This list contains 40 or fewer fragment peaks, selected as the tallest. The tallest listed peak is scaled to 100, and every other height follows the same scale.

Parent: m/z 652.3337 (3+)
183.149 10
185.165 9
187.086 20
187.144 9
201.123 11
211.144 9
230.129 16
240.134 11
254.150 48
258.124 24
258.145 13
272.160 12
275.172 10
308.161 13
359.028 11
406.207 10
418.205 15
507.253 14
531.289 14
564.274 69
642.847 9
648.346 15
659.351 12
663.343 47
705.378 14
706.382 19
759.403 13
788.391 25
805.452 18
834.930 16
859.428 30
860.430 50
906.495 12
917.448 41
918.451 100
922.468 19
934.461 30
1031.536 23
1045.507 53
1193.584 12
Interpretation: EKGYPLAYVGDVVGTGSSR
Posterior probability: 0.99
Modifications: none; Formula: C86H135N23O29; Precursor error: -0.2 ppm; Cleavages seen: 9 of 18; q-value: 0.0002; Species: Chlorobaculum tepidum; Measured neutral mass: 1953.979 Da; Order not fixed by the main ion series: E1-K2, G3-A7, G10-D11, G16-R19
What each peak is:
b2-H2O 240.134
b2 258.145
y4 406.207
y5 507.253
y6 564.274
y7 663.343
b7 759.403
y9-H2O 859.428
b8 922.468
y10 934.461
b11 1193.584
Likely co-fragmented peptide: GTILGPDSVTWR, charge 2, m/z 651.35; its peaks: b3 272.160, y5 648.346, y7 860.430, y8 917.448

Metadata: Organism of origin: Chlorobaculum tepidum TLS. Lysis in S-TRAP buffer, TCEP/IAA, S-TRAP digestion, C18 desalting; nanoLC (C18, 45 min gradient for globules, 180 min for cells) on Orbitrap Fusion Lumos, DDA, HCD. Sample details: material: extracellular sulfur globules; time: 40 hours post incubation. Digestion enzyme: trypsin. Fragmentation mode: HCD.